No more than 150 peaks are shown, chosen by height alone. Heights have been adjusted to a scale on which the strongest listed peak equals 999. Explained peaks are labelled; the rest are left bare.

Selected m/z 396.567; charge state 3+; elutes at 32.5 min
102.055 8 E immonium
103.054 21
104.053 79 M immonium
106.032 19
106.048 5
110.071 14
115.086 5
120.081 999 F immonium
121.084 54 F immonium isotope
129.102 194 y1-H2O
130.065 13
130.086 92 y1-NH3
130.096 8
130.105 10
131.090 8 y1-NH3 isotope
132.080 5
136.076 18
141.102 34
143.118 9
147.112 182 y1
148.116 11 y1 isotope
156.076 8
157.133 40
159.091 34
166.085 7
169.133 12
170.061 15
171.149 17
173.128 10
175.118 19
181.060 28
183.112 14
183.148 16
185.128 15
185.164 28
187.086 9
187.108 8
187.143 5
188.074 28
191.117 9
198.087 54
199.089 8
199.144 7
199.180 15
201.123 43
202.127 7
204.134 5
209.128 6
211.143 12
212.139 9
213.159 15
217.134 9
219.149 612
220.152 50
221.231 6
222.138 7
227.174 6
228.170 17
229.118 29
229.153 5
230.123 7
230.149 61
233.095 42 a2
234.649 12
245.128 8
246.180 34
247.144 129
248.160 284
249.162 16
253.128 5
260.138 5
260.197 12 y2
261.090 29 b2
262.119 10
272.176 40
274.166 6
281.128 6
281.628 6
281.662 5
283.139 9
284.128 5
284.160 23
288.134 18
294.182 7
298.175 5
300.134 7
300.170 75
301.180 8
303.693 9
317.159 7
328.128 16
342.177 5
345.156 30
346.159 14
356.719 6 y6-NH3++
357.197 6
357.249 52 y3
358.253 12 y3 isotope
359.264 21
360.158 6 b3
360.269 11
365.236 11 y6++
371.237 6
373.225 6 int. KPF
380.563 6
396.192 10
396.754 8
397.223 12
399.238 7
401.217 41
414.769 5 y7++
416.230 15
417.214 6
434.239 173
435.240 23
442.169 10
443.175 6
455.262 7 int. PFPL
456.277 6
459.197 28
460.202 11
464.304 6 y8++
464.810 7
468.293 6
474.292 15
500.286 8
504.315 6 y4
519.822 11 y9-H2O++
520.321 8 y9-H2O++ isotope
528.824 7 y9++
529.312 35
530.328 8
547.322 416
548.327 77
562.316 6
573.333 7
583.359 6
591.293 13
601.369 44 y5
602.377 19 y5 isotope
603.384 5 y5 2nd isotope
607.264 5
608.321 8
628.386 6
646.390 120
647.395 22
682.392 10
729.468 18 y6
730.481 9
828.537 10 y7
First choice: MEVVKPFPLK (confidence 0.99)
Elemental formula: C57H94N12O13S
Matched intensity: 36%
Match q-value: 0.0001
Order taken from the database: none

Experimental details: The analysed material came from Arabidopsis thaliana. Cleaved with trypsin. The peptide ions were fragmented by HCD; the mass spectrometer was LTQ.